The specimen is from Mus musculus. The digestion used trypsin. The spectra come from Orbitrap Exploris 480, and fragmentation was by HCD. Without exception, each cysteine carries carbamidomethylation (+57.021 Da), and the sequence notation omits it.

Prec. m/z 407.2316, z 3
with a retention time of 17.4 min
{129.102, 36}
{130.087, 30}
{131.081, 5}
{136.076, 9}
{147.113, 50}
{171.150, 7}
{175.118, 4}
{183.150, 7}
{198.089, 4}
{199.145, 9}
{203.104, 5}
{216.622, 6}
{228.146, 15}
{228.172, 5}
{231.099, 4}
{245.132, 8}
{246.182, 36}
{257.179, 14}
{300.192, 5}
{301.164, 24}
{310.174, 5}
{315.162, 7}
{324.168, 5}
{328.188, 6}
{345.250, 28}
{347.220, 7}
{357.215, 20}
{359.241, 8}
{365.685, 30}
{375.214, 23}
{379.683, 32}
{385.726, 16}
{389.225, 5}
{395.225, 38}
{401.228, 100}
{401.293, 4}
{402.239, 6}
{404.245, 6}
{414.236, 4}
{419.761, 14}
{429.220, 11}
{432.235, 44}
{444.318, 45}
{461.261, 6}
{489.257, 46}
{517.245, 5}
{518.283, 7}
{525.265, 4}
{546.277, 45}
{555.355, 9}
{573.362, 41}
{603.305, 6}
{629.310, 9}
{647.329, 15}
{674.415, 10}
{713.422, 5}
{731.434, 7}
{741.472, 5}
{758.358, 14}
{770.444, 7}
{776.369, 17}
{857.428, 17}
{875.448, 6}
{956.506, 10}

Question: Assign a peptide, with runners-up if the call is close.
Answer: RAFGGGTEVVVK, firm

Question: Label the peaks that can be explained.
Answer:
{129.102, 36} y1-H2O
{130.087, 30} y1-NH3
{131.081, 5} n/a
{136.076, 9} n/a
{147.113, 50} y1
{171.150, 7} int VV-CO
{175.118, 4} n/a
{183.150, 7} n/a
{198.089, 4} n/a
{199.145, 9} int VV
{203.104, 5} int TE-CO
{216.622, 6} b4++
{228.146, 15} b2
{228.172, 5} y2-H2O
{231.099, 4} int TE
{245.132, 8} b5++
{246.182, 36} y2
{257.179, 14} n/a
{300.192, 5} n/a
{301.164, 24} n/a
{310.174, 5} int EVV-H2O
{315.162, 7} b7-H2O++
{324.168, 5} b7++
{328.188, 6} int EVV
{345.250, 28} y3
{347.220, 7} a3
{357.215, 20} y7-H2O++
{359.241, 8} n/a
{365.685, 30} n/a
{375.214, 23} b3
{379.683, 32} b8-H2O++
{385.726, 16} y8-H2O++
{389.225, 5} n/a
{395.225, 38} n/a
{401.228, 100} prec-H2O+++
{401.293, 4} n/a
{402.239, 6} n/a
{404.245, 6} n/a
{414.236, 4} y9-H2O++
{419.761, 14} n/a
{429.220, 11} b9-H2O++
{432.235, 44} b4
{444.318, 45} y4
{461.261, 6} a5
{489.257, 46} b5
{517.245, 5} n/a
{518.283, 7} a6
{525.265, 4} n/a
{546.277, 45} b6
{555.355, 9} y5-H2O
{573.362, 41} y5
{603.305, 6} n/a
{629.310, 9} b7-H2O
{647.329, 15} b7
{674.415, 10} y6
{713.422, 5} y7-H2O
{731.434, 7} y7
{741.472, 5} n/a
{758.358, 14} b8-H2O
{770.444, 7} y8-H2O
{776.369, 17} b8
{857.428, 17} b9-H2O
{875.448, 6} n/a
{956.506, 10} n/a

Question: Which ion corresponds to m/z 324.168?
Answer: Ion b7++ is the peak at m/z 324.168: the first 7 residues (RAFGGGT), charge 2+.